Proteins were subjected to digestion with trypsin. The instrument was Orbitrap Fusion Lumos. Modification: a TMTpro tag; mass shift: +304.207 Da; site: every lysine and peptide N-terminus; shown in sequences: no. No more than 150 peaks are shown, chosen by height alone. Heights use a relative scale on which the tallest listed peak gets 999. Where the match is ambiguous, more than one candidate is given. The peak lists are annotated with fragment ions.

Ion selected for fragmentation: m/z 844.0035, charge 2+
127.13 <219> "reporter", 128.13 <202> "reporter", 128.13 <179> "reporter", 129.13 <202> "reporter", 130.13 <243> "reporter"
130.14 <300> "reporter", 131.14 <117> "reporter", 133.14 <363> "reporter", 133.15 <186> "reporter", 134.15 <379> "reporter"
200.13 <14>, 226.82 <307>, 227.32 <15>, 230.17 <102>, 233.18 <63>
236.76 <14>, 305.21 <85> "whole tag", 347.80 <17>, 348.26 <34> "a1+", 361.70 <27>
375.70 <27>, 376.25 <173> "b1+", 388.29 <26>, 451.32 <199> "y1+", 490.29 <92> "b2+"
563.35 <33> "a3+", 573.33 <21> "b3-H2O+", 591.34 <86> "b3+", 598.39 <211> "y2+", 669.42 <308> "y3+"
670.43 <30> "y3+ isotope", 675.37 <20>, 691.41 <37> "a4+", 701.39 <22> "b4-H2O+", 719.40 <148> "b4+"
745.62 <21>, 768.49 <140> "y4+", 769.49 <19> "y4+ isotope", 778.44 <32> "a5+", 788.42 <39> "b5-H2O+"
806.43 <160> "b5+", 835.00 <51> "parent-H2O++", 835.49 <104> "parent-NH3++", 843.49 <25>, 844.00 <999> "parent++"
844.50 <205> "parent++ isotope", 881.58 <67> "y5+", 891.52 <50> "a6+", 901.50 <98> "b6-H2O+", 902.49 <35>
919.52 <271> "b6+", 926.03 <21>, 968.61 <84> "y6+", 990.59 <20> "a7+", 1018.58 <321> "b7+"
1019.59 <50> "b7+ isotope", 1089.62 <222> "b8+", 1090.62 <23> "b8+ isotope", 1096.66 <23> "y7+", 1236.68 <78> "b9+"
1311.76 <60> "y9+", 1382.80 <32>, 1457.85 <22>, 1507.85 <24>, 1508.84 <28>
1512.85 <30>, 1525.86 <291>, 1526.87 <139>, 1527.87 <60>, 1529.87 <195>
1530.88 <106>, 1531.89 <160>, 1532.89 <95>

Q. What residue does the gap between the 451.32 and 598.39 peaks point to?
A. The spacing of 147.07 matches phenylalanine (F), whose residue mass is 147.07.

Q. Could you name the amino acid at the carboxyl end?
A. K = lysine.

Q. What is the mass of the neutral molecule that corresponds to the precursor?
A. Computed: 1685.992 Da. Method: (m/z − 1.00728) × 2.

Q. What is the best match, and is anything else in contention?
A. ANTQSLVAFK
Confidence in the match: very strong, 99%

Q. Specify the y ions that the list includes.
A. y1, y2, y3, y4, y5, y6, y7 and y9.